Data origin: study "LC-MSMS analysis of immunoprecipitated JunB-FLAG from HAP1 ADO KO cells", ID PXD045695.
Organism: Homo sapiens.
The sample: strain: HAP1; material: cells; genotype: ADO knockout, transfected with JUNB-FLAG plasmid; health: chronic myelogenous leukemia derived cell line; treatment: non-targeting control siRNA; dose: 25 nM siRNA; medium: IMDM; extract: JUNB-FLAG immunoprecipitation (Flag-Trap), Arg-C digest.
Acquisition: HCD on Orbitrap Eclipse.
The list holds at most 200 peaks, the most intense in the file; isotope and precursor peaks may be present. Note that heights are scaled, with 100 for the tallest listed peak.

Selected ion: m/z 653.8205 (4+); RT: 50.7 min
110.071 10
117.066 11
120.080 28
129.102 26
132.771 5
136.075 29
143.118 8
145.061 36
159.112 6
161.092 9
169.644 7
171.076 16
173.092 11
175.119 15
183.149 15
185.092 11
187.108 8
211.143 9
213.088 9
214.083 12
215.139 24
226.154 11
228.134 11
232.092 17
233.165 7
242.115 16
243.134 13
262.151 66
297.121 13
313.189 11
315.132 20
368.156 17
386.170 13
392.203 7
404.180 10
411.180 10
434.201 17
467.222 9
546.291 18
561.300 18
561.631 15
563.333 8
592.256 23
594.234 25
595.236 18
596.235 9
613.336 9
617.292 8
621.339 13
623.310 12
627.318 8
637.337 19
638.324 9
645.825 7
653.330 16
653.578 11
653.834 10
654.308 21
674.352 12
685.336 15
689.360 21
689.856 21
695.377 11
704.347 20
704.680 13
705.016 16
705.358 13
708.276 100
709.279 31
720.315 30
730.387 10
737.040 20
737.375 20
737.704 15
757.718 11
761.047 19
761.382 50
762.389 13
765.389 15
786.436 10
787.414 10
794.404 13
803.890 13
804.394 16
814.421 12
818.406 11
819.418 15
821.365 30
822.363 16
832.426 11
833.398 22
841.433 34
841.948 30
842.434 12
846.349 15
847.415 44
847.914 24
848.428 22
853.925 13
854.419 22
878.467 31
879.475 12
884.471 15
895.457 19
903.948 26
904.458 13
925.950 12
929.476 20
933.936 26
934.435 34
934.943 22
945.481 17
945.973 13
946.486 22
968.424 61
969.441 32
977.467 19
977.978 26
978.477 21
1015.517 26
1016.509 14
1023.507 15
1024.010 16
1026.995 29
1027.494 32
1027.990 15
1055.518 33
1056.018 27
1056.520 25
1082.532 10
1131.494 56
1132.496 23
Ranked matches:
* SGSTAVGVM[Oxidation]ISPKHIYFINC[Carbamidomethyl]GDSR	very high
PTMs: oxidation on M9 and carbamidomethylation on C20
Chemical formula: C112H178N32O36S2
Error: +0.2 ppm
Neutral mass: 2611.253 Da
Order taken from the database: S1-G2, T4-A5, P12-I15, G21-D22
Ion assignments: imm(H) (110.071), a2 (117.066), imm(F) (120.080), imm(Y) (136.075), b2 (145.061), y1 (175.119), b3-H2O (214.083), int. AVG (228.134), b3 (232.092), y2 (262.151), int. SPK (313.189), b4-H2O (315.132), b5-H2O (386.170), b5 (404.180), y7(2+) (411.180), y4 (434.201), y5 (594.234), y5 iso1 (595.236), y5 iso2 (596.235), y6 (708.276), y6 iso1 (709.279), y19(3+) (737.040), y19(3+) iso1 (737.375), y19(3+) iso2 (737.704), int. PKHIYF (786.436), y21(3+) (794.404), y13(2+) (803.890), y13(2+) iso1 (804.394), b16-NH3(2+) (814.421), y7 (821.365), y7 iso1 (822.363), y14(2+) (847.415), y14(2+) iso1 (847.914), y15-NH3(2+) (895.457), y15(2+) (903.948), y15(2+) iso1 (904.458), y8 (968.424), y16(2+) (977.467), y17(2+) (1026.995), y17(2+) iso1 (1027.494), y17(2+) iso2 (1027.990), y18(2+) (1055.518), y18(2+) iso1 (1056.018), y18(2+) iso2 (1056.520), y9 (1131.494), y9 iso1 (1132.496)